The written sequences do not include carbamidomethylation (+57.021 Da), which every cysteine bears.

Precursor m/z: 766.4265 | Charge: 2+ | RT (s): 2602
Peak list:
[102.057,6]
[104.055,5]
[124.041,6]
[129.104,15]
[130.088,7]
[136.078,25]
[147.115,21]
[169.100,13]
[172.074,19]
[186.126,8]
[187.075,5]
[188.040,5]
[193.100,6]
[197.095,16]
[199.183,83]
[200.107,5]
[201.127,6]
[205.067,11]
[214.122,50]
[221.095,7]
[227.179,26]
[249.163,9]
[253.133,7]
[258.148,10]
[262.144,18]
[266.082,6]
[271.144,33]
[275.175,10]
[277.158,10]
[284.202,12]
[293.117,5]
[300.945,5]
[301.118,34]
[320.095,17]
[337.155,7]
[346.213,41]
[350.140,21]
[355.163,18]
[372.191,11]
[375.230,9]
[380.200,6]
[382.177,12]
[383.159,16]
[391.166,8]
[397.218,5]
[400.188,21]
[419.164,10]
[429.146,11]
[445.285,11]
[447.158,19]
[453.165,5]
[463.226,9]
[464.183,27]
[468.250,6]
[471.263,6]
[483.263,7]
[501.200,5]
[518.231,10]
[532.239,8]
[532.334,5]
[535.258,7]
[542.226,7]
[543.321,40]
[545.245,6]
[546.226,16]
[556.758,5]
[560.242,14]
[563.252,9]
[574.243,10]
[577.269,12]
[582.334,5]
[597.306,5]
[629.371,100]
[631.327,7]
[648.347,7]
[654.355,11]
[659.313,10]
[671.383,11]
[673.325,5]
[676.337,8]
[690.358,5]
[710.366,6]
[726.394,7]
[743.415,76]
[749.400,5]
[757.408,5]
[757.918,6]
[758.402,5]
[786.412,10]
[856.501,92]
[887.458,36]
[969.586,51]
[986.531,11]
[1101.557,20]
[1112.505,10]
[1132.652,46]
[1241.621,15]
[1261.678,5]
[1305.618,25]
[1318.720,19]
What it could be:
1. VNGEYIINPSVAQK (90%)
Elemental formula: C68H110N18O22 | Precursor mass error: +22.3 ppm | Intensity explained: 59% | Cleavages seen: 11 of 13 | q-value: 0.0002 | Protein: Polyribonucleotide nucleotidyltransferase (pnp, A0A1D2KHP7) | Residues whose order the peaks leave open: V1-N2, P9-S10
Marked peaks: immonium E (102.06), y1-H2O (129.10), y1-NH3 (130.09), immonium Y (136.08), y1 (147.12), internal-NG (172.07), a2 (186.13), internal-GE (187.08), b2-NH3 (197.10), internal-AQ (200.11), b2 (214.12), internal-YI-CO (249.16), b3-H2O (253.13), y2-NH3 (258.15), b3 (271.14), y2 (275.18), internal-YI (277.16), internal-EY (293.12), internal-NGE (301.12), y3 (346.21), internal-GEY (350.14), a4 (372.19), b4-H2O (382.18), b4-NH3 (383.16), b4 (400.19), y4 (445.29), internal-GEYI (463.23), internal-NGEY (464.18), internal-PSVAQ (483.26), a5 (535.26), b5-H2O (545.25), b5-NH3 (546.23), b5 (563.25), y6 (629.37), a6 (648.35), b6-NH3 (659.31), b6 (676.34), y7-NH3 (726.39), y7 (743.42), prec-H2O++ (757.41), y8 (856.50), y9 (969.59), y10 (1132.65), y12 (1318.72)
Another precursor seems to contribute: IIGM[Oxidation]DVTDQPALDK (2+), giving b2 (227.18), y2 (262.14), b3 (284.20), y3 (375.23), y5 (543.32), y6 (671.38), y7 (786.41), y8 (887.46), y9 (986.53), y10 (1101.56), y12 (1305.62)

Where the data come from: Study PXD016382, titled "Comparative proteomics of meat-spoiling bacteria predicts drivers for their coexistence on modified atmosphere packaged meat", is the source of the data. The sample: material: bacterial cells; medium: meat simulation medium; time: exponential growth phase. Cleavage enzyme: trypsin. Recorded with HCD fragmentation (instrument: Q Exactive HF-X).